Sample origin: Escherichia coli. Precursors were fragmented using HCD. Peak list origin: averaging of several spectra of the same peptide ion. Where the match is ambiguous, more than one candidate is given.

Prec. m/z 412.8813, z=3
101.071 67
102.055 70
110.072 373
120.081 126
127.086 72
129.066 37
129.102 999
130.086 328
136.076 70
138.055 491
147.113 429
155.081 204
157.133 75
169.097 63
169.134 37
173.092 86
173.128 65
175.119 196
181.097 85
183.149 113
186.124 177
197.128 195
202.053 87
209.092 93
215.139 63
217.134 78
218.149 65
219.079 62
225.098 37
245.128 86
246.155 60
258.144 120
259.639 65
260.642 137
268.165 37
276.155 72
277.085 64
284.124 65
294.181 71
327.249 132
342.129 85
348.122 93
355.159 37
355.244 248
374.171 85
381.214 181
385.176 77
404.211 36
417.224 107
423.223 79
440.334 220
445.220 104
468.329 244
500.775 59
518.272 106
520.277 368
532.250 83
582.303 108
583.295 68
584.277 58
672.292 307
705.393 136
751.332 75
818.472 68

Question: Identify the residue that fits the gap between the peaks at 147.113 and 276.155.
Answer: The gap comes to 129.042. The residue that fits is glutamate (E), residue mass 129.043.

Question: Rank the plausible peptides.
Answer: AM[+15.9949]EAIGKPFEK
P(correct): 99%

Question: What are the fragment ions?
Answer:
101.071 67 n/a
102.055 70 immonium E
110.072 373 n/a
120.081 126 immonium F
127.086 72 n/a
129.066 37 n/a
129.102 999 y1-H2O
130.086 328 y1-NH3
136.076 70 n/a
138.055 491 n/a
147.113 429 y1
155.081 204 b2-CH4SO
157.133 75 n/a
169.097 63 n/a
169.134 37 n/a
173.092 86 n/a
173.128 65 n/a
175.119 196 n/a
181.097 85 n/a
183.149 113 n/a
186.124 177 n/a
197.128 195 n/a
202.053 87 n/a
209.092 93 n/a
215.139 63 n/a
217.134 78 n/a
218.149 65 n/a
219.079 62 b2
225.098 37 n/a
245.128 86 n/a
246.155 60 n/a
258.144 120 y2-H2O
259.639 65 n/a
260.642 137 y4++
268.165 37 n/a
276.155 72 y2
277.085 64 n/a
284.124 65 b3-CH4SO
294.181 71 n/a
327.249 132 n/a
342.129 85 n/a
348.122 93 b3
355.159 37 b4-CH4SO
355.244 248 n/a
374.171 85 int(PFE)
381.214 181 n/a
385.176 77 n/a
404.211 36 n/a
417.224 107 n/a
423.223 79 y3
440.334 220 n/a
445.220 104 n/a
468.329 244 n/a
500.775 59 y9-H2O++
518.272 106 n/a
520.277 368 y4
532.250 83 n/a
582.303 108 n/a
583.295 68 y10++
584.277 58 n/a
672.292 307 n/a
705.393 136 y6
751.332 75 n/a
818.472 68 y7

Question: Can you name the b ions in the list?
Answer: b2 and b3.

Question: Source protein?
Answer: Cytochrome c-552 (nrfA, P0ABK9), residues 188 to 198.

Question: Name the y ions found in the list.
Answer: y1, y2, y3, y4, y6, y7 and y10.

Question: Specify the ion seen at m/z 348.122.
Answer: m/z 348.122 is labelled b3, which refers to the first 3 residues (AME), charge 1+.